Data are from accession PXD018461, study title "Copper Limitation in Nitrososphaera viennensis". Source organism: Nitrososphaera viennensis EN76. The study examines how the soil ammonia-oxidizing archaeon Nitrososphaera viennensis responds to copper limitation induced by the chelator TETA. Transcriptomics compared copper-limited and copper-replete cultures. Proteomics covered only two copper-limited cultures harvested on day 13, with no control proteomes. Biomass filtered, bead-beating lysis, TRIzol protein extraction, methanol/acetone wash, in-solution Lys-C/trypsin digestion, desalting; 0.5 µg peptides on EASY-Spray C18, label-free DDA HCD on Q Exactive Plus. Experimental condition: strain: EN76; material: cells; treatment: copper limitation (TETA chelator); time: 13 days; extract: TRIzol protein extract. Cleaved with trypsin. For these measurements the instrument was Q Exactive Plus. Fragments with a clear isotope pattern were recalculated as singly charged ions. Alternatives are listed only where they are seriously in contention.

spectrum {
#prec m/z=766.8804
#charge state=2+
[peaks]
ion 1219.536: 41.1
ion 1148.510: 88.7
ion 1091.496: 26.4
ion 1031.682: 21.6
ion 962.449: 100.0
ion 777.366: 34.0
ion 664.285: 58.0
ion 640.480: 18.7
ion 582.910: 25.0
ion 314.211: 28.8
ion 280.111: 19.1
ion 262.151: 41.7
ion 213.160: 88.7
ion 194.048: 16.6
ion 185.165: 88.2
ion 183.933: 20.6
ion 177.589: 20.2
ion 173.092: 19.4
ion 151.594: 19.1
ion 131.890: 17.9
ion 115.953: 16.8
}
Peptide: VLTAGEGGAIATDDSR
Estimated confidence: confident, 99%
Calculated monoisotopic mass: 1531.7478 Da
Cleavages seen: 8 of 15
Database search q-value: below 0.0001
Observed mass: 1531.746 Da
Residues the ladder does not order: V1-L2, G7-A9, A11-D14, S15-R16
Ions assigned: y2 +SR = 262.151, y6 = 664.285, y7 +I = 777.366, y10 +GGA = 962.449, y11 +E = 1091.496, y12 +G = 1148.510, y13 +A = 1219.536, b2 +VL = 213.160, b3 +T = 314.211, a2 = 185.165, int(TA) = 173.092